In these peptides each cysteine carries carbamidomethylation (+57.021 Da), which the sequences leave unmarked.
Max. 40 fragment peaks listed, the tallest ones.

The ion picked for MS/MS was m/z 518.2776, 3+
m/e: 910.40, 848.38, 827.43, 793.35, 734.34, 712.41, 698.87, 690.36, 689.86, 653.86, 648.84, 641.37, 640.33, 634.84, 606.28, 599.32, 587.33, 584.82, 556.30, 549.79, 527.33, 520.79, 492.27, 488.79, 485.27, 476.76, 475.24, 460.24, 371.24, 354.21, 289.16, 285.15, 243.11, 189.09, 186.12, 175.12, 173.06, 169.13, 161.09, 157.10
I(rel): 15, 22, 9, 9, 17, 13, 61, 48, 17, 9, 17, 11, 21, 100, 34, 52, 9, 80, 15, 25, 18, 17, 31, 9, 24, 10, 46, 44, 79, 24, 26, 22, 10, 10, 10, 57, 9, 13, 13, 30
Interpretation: GVQAVDRDANGVPVR (very strong, 99%)
Mods: none
Precursor mass error: -0.5 ppm
Explained intensity: 57%
Cleavages seen: 11 of 14
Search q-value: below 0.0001
Protein match: Lipase, putative (SPO3002, Q5LP48)
Location: 52-66
Species: Ruegeria pomeroyi
Precursor neutral mass: 1551.811 Da
Order taken from the database: G1-V2, G11-V12, P13-V14
Peak labels:
175.12 y1 +R
371.24 y3 +PV
186.12 y3(2+)
527.33 y5 +GV
641.37 y6 +N
712.41 y7 +A
827.43 y8 +D
492.27 y9(2+) +R
549.79 y10(2+) +D
599.32 y11(2+) +V
634.84 y12(2+) +A
698.87 y13(2+) +Q
157.10 b2 +GV
285.15 b3 +Q
689.86 b14(2+)
354.21 y3-17
690.36 y13-17(2+)
243.11 int ANG
Probably co-isolated: TSNQMWGGR [z=2] - b2 189.09, y3 289.16, y4 475.24, y5 606.28, y6 734.34, y7 848.38

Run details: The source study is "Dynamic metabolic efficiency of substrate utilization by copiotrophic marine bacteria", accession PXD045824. Species listed for the study: Alteromonas macleodii and Ruegeria pomeroyi DSS-3. Conditions of this sample: strain: DSS-3; material: cells; medium: acetate. The peptides result from digestion with trypsin. Instrument used: Orbitrap Fusion.